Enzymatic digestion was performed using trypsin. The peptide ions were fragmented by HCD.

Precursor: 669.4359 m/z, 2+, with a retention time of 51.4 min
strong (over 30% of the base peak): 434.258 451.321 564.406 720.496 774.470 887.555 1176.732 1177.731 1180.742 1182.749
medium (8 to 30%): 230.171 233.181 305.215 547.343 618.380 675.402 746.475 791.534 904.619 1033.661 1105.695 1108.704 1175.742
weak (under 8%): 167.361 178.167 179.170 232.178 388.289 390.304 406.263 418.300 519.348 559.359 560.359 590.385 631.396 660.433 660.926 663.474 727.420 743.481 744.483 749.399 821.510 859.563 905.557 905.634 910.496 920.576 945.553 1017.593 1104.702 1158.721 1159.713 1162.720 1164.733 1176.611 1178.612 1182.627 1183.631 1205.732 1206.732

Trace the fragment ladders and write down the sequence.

The precursor at m/z 669.4359 with charge 2+ has a neutral mass of 1336.857 Da.

y fragments, read from the C-terminus, starting with one water and one proton (19.018):
y1 451.321: +432.303 = K(+304.21)
y2 564.406: +113.085 = L/I
y3 663.474: +99.068 = V
y4 720.496: +57.022 = G
y5 791.534: +71.038 = A
y6 904.619: +113.085 = L/I
The whole peptide (MH+) lies 433.25 above the last y ion, matching E with the terminal +304.21

From the N-terminus, the b series, with one proton (1.007) as its origin:
b1 434.258: +433.251 = E with the terminal +304.21
b2 547.343: +113.085 = L/I
b3 618.380: +71.037 = A
b4 675.402: +57.022 = G
b5 774.470: +99.068 = V
b6 887.555: +113.085 = L/I
From the last b ion up to MH+ less water: 432.30 = K(+304.21)

The spectrum matches [+304.2071]-ELAGVIK[+304.2071], whose calculated mass is 1336.858 Da. The masses do not tell L from I, so that choice is not read from the ladders.

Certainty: firm, 99%
Interpreted peaks:
- y1, 451.321
- y2, 564.406
- y3, 663.474
- y4, 720.496
- y5, 791.534
- y6, 904.619
- b1, 434.258
- b2, 547.343
- b3, 618.380
- b4, 675.402
- b5, 774.470
- b6, 887.555
- a1, 406.263
- a2, 519.348
- a3, 590.385
- a5, 746.475
- a6, 859.563
- precursor-H2O++, 660.433
- precursor-NH3++, 660.926
- intact tag, 305.215